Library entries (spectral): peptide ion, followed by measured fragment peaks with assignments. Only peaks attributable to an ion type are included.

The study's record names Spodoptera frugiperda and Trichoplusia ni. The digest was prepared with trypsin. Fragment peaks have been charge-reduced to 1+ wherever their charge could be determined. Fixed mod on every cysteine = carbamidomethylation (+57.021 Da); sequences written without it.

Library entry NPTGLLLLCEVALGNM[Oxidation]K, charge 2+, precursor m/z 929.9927
* 1482.834 -> 151 y14-CH4SO
* 1376.725 -> 140 y12
* 1312.728 -> 253 y12-CH4SO
* 1263.644 -> 290 y11
* 1199.646 -> 426 y11-CH4SO
* 1150.561 -> 367 y10
* 1086.561 -> 526 y10-CH4SO
* 1037.473 -> 378 y9
* 973.476 -> 484 y9-CH4SO
* 877.443 -> 142 y8
* 813.445 -> 153 y8-CH4SO
* 748.402 -> 176 y7
* 709.424 -> 236 b7
* 692.398 -> 194 b7-NH3
* 684.404 -> 202 y7-CH4SO
* 649.333 -> 558 y6
* 596.338 -> 461 b6
* 595.385 -> 149 internal PTGLLL
* 585.336 -> 519 y6-CH4SO
* 579.311 -> 559 b6-NH3
* 578.296 -> 389 y5
* 568.346 -> 147 a6
* 514.299 -> 496 y5-CH4SO
* 483.255 -> 586 b5
* 466.229 -> 962 b5-NH3
* 465.211 -> 706 y4
* 460.185 -> 152 internal CEVA
* 455.261 -> 439 a5
* 408.191 -> 283 y3
* 401.215 -> 728 y4-CH4SO
* 391.163 -> 173 y3-NH3
* 389.148 -> 184 internal CEV
* 370.173 -> 481 b4
* 369.214 -> 462 internal PTGL
* 353.145 -> 735 b4-NH3
* 352.162 -> 349 b4-H2O
* 344.193 -> 175 y3-CH4SO
* 341.218 -> 387 internal VALG
* 313.151 -> 215 b3
* 296.123 -> 236 b3-NH3
* 294.149 -> 247 y2
* 284.197 -> 207 internal GLL
* 272.159 -> 334 internal TGL
* 256.129 -> 268 internal PTG
* 238.119 -> 150 internal PTG-H2O
* 227.175 -> 143 internal LL
* 212.103 -> 999 b2
* 199.108 -> 174 internal PT
* 195.077 -> 514 b2-NH3
* 184.108 -> 277 a2
* 171.113 -> 145 internal GL
* 129.102 -> 138 y1-H2O
ID confidence: 99%

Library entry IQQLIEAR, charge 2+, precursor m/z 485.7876
* 857.484 -> 155 y7
* 840.458 -> 283 y7-NH3
* 839.474 -> 382 y7-H2O
* 729.425 -> 999 y6
* 712.402 -> 345 y6-NH3
* 711.415 -> 285 y6-H2O
* 601.366 -> 567 y5
* 488.283 -> 377 y4
* 471.256 -> 37 y4-NH3
* 466.266 -> 39 b4-NH3
* 375.199 -> 342 y3
* 370.209 -> 105 b3
* 358.171 -> 43 y3-NH3
* 355.234 -> 38 internal QLI
* 353.182 -> 128 b3-NH3
* 257.124 -> 73 internal QQ
* 246.156 -> 714 y2
* 243.134 -> 47 internal IE
* 242.150 -> 482 b2
* 229.130 -> 103 y2-NH3
* 227.176 -> 39 internal LI
* 225.123 -> 239 b2-NH3
* 224.139 -> 51 b2-H2O
* 214.155 -> 110 a2
* 199.181 -> 56 internal LI-CO
* 175.119 -> 323 y1
* 158.092 -> 85 y1-NH3
ID confidence: 99%

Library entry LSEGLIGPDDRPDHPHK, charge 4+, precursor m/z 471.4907
* 1553.782 -> 116 y14
* 1383.675 -> 285 y12
* 1270.592 -> 999 y11
* 1252.579 -> 278 y11-H2O
* 1213.568 -> 463 y10
* 1195.559 -> 196 y10-H2O
* 1116.516 -> 252 y9
* 1001.491 -> 320 y8
* 983.484 -> 132 y8-H2O
* 886.465 -> 180 y7
* 696.299 -> 284 internal PDDRPD
* 518.284 -> 156 y4
* 500.273 -> 285 b5
* 484.214 -> 237 internal PDDR
* 482.262 -> 191 b5-H2O
* 387.188 -> 285 b4
* 381.224 -> 624 y3
* 369.179 -> 182 b4-H2O
* 363.214 -> 196 y3-H2O
* 359.193 -> 221 a4
* 300.155 -> 109 internal EGL
* 284.171 -> 407 y2
* 274.103 -> 637 internal SEG
* 266.161 -> 256 y2-H2O
* 235.119 -> 739 internal HP
* 217.082 -> 308 internal SE
* 207.124 -> 329 internal HP-CO
* 201.123 -> 336 b2
* 189.087 -> 357 internal SE-CO
* 187.071 -> 193 internal EG
* 183.113 -> 130 b2-H2O
* 173.128 -> 404 a2
* 171.113 -> 117 internal GL
* 147.113 -> 387 y1
* 143.118 -> 259 internal GL-CO
* 130.086 -> 270 y1-NH3
* 129.102 -> 546 y1-H2O
* 110.072 -> 494 imm. H
ID confidence: 99%

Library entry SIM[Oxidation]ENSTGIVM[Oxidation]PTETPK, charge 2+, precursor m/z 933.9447
* 1519.735 -> 50 y14
* 1390.694 -> 97 y13
* 1373.670 -> 41 y13-NH3
* 1326.690 -> 144 y13-CH4SO
* 1276.639 -> 131 y12
* 1212.648 -> 187 y12-CH4SO
* 1189.616 -> 174 y11
* 1125.618 -> 193 y11-CH4SO
* 1088.567 -> 277 y10
* 1031.542 -> 69 y9
* 1024.569 -> 332 y10-CH4SO
* 967.552 -> 71 y9-CH4SO
* 918.460 -> 336 y8
* 854.463 -> 292 y8-CH4SO
* 819.394 -> 330 y7
* 755.396 -> 290 y7-CH4SO
* 672.357 -> 999 y6
* 654.348 -> 133 y6-H2O
* 575.306 -> 41 y5
* 478.157 -> 79 internal M[Oxidation]ENS
* 477.201 -> 75 b4
* 474.255 -> 59 y4
* 429.199 -> 216 internal PTET
* 413.203 -> 50 b4-CH4SO
* 391.128 -> 320 internal M[Oxidation]EN
* 373.117 -> 53 internal M[Oxidation]EN-H2O
* 348.158 -> 351 b3
* 345.213 -> 297 y3
* 330.147 -> 56 b3-H2O
* 284.161 -> 84 b3-CH4SO
* 277.085 -> 503 internal M[Oxidation]E
* 261.127 -> 53 internal IM[Oxidation]
* 259.075 -> 170 internal M[Oxidation]E-H2O
* 249.091 -> 112 internal M[Oxidation]E-CO
* 244.166 -> 430 y2
* 226.155 -> 89 y2-H2O
* 202.082 -> 44 internal NS
* 201.123 -> 285 b2
* 199.108 -> 55 internal PT
* 173.129 -> 330 a2
* 147.113 -> 107 y1
* 130.086 -> 45 y1-NH3
* 129.102 -> 82 y1-H2O
ID confidence: 99%

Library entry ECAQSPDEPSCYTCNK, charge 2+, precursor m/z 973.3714
* 1457.567 -> 315 y12
* 1370.536 -> 793 y11
* 1273.484 -> 113 y10
* 1158.454 -> 201 y9
* 1140.442 -> 169 y9-H2O
* 1029.413 -> 999 y8
* 1012.390 -> 115 y8-NH3
* 932.356 -> 147 y7
* 845.327 -> 173 y6
* 685.296 -> 196 y5
* 609.233 -> 82 internal PSCYT
* 576.208 -> 66 b5
* 558.196 -> 215 b5-H2O
* 522.236 -> 321 y4
* 508.190 -> 89 internal PSCY
* 489.176 -> 67 b4
* 471.166 -> 108 b4-H2O
* 429.161 -> 89 internal SPDE
* 421.187 -> 221 y3
* 361.116 -> 183 b3
* 360.134 -> 263 internal CAQ
* 345.124 -> 86 internal PSC
* 343.106 -> 554 b3-H2O
* 342.130 -> 251 internal PDE
* 327.113 -> 72 internal PSC-H2O
* 300.119 -> 429 internal SPD
* 290.081 -> 471 b2
* 287.135 -> 184 internal AQS
* 272.071 -> 789 b2-H2O
* 261.156 -> 167 y2
* 232.075 -> 72 internal CA
* 216.098 -> 161 internal QS
* 213.087 -> 155 internal PD
* 200.103 -> 256 internal AQ
* 198.088 -> 141 internal QS-H2O
* 185.092 -> 90 internal SP
* 147.113 -> 133 y1
* 133.043 -> 86 imm. C(cam)
* 129.102 -> 184 y1-H2O
ID confidence: 99%